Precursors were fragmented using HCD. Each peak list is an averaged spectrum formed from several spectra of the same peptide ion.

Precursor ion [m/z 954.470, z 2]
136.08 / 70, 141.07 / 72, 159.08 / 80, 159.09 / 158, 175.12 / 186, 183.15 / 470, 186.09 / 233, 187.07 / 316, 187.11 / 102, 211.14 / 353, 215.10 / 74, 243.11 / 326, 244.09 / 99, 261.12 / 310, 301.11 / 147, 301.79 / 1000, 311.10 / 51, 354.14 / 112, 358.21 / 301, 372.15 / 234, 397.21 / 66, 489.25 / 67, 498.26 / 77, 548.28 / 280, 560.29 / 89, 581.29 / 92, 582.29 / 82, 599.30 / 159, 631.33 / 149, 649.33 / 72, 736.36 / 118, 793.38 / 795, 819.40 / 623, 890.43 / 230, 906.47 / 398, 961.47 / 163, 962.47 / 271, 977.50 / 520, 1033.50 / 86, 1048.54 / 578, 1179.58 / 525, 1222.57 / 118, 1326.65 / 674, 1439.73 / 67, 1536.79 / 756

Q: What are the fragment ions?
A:
- y1, 175.12
- y4, 548.28
- y5, 649.33
- y6, 736.36
- y7, 793.38
- y8, 906.47
- y9, 977.50
- y9++, 489.25
- y10, 1048.54
- y11, 1179.58
- y12, 1326.65
- y13, 1439.73
- y14, 1536.79
- b2, 187.07
- b3, 244.09
- b4, 372.15
- b6, 582.29
- y5-H2O, 631.33
- y11-H2O++, 581.29
- b4-H2O, 354.14
- a2, 159.08
- int. PI-CO, 183.15
- int. GQ, 186.09
- int. PI, 211.14
- int. DGQ, 301.11
- int. PIF, 358.21
- int. PIFMA, 560.29

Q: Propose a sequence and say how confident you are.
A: ADGQPIFMAAIGSTPFER
Estimated confidence: 99%

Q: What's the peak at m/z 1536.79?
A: The signal at m/z 1536.79 corresponds to y14, namely the last 14 residues (PIFMAAIGSTPFER), charge 1+.

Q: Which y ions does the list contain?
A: y1, y4, y5, y6, y7, y8, y9, y10, y11, y12, y13 and y14.